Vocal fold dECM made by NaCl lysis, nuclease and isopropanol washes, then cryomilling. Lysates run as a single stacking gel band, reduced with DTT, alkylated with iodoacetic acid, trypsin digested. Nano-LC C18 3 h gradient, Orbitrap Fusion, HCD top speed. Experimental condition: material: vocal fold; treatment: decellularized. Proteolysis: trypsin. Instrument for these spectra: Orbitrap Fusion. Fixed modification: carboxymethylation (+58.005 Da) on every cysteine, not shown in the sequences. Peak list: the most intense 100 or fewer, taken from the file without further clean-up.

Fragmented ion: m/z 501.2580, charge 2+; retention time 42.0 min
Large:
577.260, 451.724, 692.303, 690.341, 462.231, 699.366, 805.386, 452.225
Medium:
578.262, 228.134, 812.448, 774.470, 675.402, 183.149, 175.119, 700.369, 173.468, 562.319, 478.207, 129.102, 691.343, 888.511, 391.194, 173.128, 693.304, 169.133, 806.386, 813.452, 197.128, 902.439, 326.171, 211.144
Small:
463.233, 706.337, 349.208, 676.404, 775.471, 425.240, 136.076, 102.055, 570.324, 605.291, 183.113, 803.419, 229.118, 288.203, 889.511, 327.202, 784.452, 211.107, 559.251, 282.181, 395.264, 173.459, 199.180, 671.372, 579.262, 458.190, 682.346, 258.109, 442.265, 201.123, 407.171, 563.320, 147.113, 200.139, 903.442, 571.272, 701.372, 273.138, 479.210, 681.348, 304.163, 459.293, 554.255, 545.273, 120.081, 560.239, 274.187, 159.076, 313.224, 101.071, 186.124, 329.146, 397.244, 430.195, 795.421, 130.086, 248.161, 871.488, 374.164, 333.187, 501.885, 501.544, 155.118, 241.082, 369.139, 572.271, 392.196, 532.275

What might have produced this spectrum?
VPLDVACAR - 0.99

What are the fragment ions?
* 451.724 = y8 2+
* 692.303 = y6
* 805.386 = y7
* 452.225 = y8 2+ isotope
* 175.119 = y1
* 478.207 = y4
* 693.304 = y6 isotope
* 169.133 = a2
* 806.386 = y7 isotope
* 197.128 = b2
* 902.439 = y8
* 326.171 = int PLD
* 425.240 = b4
* 407.171 = y3
* 903.442 = y8 isotope
* 479.210 = y4 isotope
* 397.244 = a4
Likely also present: KIAEQELLDASER/3 at m/z 501.27, with y2 304.163, b3 313.224, y3 391.194, b4 442.265, y4 462.231, b5 570.324, y5 577.260, y6 690.341, b6 699.366, b7 812.448